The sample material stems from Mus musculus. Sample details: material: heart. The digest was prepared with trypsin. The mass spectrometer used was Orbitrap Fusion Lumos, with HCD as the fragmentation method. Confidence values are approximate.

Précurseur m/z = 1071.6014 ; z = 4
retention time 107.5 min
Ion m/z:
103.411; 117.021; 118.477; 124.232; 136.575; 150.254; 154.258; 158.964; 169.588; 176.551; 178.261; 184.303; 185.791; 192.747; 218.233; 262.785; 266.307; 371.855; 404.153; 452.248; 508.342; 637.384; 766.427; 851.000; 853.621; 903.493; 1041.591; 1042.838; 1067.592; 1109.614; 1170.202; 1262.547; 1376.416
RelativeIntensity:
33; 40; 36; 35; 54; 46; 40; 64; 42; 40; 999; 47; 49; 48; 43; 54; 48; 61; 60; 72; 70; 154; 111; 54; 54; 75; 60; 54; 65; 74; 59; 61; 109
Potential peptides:
1. [TMTpro]-K[TMTpro]QLEVEK[TMTpro]LELQSALEEAEASLEHEEGK[TMTpro] [about even]
Fragment assignments: 637.38 -> y(3), 766.43 -> y(4), 903.49 -> y(5), 452.25 -> y(5) 2+, 508.34 -> y(2)